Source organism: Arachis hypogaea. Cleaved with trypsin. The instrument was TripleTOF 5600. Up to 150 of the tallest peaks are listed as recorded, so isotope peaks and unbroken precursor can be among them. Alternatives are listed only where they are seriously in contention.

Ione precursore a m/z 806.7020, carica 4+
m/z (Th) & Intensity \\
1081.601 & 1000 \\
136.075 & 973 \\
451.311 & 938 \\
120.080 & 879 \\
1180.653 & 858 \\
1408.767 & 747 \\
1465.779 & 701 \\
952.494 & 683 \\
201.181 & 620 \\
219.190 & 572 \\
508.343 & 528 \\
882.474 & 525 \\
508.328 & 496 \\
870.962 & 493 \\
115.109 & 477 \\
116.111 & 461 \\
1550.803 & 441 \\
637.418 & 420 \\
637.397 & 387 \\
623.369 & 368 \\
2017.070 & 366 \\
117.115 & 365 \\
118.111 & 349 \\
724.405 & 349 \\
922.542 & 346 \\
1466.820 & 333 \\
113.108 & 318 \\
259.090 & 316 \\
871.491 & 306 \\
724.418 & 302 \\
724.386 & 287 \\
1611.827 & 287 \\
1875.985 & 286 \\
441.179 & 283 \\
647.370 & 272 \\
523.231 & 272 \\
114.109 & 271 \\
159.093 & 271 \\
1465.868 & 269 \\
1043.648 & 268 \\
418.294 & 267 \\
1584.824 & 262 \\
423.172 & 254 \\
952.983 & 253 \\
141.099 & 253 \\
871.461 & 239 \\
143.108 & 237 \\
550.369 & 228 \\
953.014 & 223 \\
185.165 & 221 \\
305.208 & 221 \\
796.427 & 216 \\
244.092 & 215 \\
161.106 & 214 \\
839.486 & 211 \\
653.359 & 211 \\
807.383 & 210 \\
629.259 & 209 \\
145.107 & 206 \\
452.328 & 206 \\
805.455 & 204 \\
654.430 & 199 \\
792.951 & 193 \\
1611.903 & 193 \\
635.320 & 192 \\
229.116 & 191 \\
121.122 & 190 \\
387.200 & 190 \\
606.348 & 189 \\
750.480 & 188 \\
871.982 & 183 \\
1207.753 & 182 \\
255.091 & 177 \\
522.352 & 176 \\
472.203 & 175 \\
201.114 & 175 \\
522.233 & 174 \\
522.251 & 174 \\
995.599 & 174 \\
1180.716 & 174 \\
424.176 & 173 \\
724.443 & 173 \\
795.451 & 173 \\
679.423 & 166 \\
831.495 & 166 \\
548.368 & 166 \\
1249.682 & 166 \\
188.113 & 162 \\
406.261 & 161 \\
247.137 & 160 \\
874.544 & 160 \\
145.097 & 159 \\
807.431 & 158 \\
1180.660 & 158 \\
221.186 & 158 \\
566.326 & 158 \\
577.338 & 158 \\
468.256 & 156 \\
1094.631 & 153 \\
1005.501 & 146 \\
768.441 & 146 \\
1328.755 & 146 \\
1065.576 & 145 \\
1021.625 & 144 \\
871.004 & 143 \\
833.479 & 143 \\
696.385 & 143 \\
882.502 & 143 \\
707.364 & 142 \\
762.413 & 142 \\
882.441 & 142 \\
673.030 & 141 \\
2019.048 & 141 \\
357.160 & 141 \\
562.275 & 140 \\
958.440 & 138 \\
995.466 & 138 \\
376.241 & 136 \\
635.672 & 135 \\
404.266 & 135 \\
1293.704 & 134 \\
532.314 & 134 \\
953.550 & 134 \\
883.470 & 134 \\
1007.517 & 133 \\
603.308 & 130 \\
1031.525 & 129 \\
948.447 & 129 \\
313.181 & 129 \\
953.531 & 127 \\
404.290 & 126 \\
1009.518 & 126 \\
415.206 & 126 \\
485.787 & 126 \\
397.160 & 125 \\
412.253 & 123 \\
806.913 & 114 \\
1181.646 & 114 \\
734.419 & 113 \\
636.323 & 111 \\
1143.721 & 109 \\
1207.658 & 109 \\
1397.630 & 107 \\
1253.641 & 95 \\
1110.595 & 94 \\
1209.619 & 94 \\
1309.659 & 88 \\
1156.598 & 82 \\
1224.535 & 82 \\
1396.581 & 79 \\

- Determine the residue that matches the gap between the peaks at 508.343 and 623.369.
  The gap is 115.026, which matches asparagine (N) with deamidation, residue mass 115.027.

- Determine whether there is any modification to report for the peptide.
  Yes, it carries an iTRAQ 8-plex tag on the N-terminus, deamidation on N22 and an iTRAQ 8-plex tag on K24.

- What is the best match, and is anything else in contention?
  [iTRAQ8plex]-VLHGQNQVIDGFQYLLVLSATN[Deamidated]GK[iTRAQ8plex]
Probability correct: 98%

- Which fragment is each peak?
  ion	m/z
tag reporter	113.108
tag reporter	114.109
tag reporter	115.109
tag reporter	116.111
tag reporter	117.115
tag reporter	118.111
tag reporter	121.122
immonium Y	136.075
cleaved tag	305.208
y1	451.311
y2	508.343
y3-NH3	606.348
y3	623.369
b9++	647.370
b3	654.430
b10-NH3++	696.385
b11-H2O++	724.405
y4	724.418
y5	795.451
b5	839.486
b13++	870.962
y13-H2O++	871.004
b13++ M+1	871.461
y13-NH3++	871.491
y6	882.474
y6 M+1	883.470
b14++	952.494
b6	953.531
b16++	1065.576
b7	1081.601
y8	1094.631
b8	1180.660
b10	1408.767
b11	1465.779
y11-H2O	1465.868
y11-NH3	1466.820
y12	1611.903
b15	2017.070

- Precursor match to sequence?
  m/z (calc) = 806.7038; error = -2.3 ppm.

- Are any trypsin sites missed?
  Missed sites: 0.

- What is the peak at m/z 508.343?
  m/z 508.343 is y2: the last 2 residues (GK), charge 1+.